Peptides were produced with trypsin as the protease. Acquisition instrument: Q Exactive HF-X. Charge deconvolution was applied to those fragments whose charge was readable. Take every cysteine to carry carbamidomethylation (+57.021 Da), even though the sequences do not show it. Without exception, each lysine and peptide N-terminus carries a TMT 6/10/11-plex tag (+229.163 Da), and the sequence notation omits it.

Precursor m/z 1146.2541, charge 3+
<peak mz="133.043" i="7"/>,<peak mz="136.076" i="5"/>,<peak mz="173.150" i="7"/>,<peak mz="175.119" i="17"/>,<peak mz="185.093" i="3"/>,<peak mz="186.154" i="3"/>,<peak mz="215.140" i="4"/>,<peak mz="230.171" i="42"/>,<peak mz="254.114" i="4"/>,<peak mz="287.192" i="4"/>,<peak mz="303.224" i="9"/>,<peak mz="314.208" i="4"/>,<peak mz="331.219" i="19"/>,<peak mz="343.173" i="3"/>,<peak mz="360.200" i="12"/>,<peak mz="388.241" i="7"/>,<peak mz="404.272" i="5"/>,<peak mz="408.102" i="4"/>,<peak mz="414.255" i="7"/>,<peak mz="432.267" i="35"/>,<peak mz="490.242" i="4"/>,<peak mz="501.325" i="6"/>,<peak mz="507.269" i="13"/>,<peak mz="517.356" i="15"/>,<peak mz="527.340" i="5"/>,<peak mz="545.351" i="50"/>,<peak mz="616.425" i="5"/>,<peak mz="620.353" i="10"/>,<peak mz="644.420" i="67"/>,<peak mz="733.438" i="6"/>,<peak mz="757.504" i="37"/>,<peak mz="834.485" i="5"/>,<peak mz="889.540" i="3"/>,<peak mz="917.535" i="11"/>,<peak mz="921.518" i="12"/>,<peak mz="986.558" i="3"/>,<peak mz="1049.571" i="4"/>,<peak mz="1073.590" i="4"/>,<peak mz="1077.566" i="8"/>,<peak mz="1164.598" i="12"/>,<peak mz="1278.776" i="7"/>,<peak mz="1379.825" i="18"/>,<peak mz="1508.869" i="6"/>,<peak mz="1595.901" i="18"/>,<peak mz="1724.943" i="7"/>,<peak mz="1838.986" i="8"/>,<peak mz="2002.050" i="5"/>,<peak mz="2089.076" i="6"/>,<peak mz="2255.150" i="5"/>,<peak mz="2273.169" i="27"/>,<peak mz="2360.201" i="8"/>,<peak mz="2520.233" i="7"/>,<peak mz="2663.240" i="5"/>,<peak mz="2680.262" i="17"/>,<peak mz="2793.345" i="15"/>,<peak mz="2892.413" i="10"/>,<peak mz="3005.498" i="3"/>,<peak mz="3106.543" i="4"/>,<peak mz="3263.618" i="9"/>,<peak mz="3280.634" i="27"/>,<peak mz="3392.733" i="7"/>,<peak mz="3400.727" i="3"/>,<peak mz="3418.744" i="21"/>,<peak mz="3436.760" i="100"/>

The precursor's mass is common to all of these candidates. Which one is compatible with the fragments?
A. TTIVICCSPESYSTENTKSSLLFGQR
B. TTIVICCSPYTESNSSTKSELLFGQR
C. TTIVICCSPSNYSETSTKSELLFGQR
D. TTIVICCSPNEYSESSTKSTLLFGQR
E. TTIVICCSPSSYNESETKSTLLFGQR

Best fit: E
b and y ions matched in the spectrum: 21 for A, 21 for B, 24 for C, 25 for D and 31 for E.

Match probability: 0.99
Interpreted peaks: 3436.760 precursor; 644.420 b4; 545.351 b3; 230.171 whole tag; 757.504 b5; 432.267 b2; 2273.169 y18; 331.219 b1; 1595.901 y12; 1379.825 y10; 175.119 y1; 2680.262 y21; 2793.345 y22; 517.356 a3; 507.269 y4; 1164.598 b8; 360.200 y3; 921.518 y8; 917.535 b6; 2892.413 y23; 620.353 y5; 303.224 a1; 1838.986 y14; 2360.201 y19; 1077.566 b7; 133.043 imm(C(cam)); 2520.233 y20; 1724.943 y13; 414.255 b2-H2O; 1278.776 y9; 2089.076 y16; 733.438 y6; 1508.869 y11; 527.340 b3-H2O; 2255.150 y18-H2O; 2002.050 y15; 404.272 a2; 136.076 imm(Y); 616.425 a4; 834.485 y7; 2663.240 y21-NH3; 3106.543 y25; 215.140 internal-TI; 490.242 y4-NH3; 314.208 internal-TIV; 408.102 internal-CCS; 1049.571 a7; 343.173 y3-NH3; 889.540 a6; 185.093 internal-SP; 3005.498 y24